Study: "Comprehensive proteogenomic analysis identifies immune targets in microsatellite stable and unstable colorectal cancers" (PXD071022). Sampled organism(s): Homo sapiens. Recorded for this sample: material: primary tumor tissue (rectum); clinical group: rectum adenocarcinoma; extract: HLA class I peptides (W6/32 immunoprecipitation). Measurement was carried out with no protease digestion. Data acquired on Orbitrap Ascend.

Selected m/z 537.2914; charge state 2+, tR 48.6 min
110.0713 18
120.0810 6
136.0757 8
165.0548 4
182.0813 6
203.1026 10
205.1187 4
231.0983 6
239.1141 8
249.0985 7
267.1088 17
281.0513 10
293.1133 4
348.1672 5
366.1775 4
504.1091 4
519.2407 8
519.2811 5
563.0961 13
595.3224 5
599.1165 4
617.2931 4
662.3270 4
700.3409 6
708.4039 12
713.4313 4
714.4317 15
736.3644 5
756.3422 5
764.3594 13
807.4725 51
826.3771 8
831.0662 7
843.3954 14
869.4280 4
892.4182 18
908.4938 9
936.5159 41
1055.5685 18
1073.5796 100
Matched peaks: 1073.5796: p | 807.4725: y7 | 936.5159: y8 | 110.0713: H immonium | 267.1088: b2 | 708.4039: y6 | 908.4938: b8 | 239.1141: a2 | 249.0985: b2-18 | 120.0810: F immonium | 595.3224: y5 | 348.1672: b3-18 | 366.1775: b3
Proposed sequence: HEVLTRTAF 99%
PTMs: none
Theoretical neutral mass: 1072.5665 Da
Precursor error: +1.6 ppm
Explained intensity: 57%
Bond coverage: 5 of 8
From protein: Rab-like protein 3 (RABL3, Q5HYI8)
Position in protein: 158-166
Measured neutral mass: 1072.568 Da
Probable co-eluting peptide: TEERTFQY (2+), giving 182.0813: y1 | 231.0983: b2 | 617.2931: b5 | 764.3594: b6 | 843.3954: y6 | 892.4182: b7